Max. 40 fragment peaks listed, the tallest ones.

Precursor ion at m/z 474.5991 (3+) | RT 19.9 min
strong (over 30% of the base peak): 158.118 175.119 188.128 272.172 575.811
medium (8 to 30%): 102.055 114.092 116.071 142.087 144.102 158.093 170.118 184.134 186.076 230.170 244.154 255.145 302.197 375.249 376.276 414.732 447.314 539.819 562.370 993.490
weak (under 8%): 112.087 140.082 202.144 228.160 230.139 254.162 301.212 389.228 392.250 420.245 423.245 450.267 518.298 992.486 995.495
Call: [TMT6plex]-W[Trp->Kynurenin]EEK[TMT6plex]DPR
Certainty: strong, 90%
Modifications: a TMT 6/10/11-plex tag on the N-terminus, oxidation to kynurenine on W1 and a TMT 6/10/11-plex tag on K4
Elemental formula: C57[13C]8H102N14[15N]2O19
Theoretical neutral mass: 1420.7716 Da
Error: +2.7 ppm
Backbone bonds with an ion: 4 of 6
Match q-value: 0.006
Protein match: NADH dehydrogenase [ubiquinone] 1 alpha subcomplex subunit 8 (Ndufa8, Q9DCJ5)
Residues: 48-54
Organism: Mus musculus
Neutral mass: 1420.775 Da
Identified fragments: imm E = 102.055, imm R-NH3 = 112.087, y1-NH3 = 158.093, y1 = 175.119, whole tag = 230.170, y2-H2O = 254.162, y2-NH3 = 255.145, y2 = 272.172, a1 = 392.250, b1 = 420.245, b4 2+ = 518.298, b5 2+ = 575.811

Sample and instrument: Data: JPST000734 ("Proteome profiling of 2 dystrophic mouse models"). Sample organism: Mus musculus. Recorded for this sample: strain: C57BL/6 background; material: tibialis anterior muscle; health: mixed: healthy and Duchenne muscular dystrophy models; time: 16 weeks of age; multiplexed genotypes: wild type, mdx, mdx52 (3 mice each); fraction: IEF fraction 60. Protease used: trypsin. Fragment spectra were generated by HCD and measured on Q Exactive.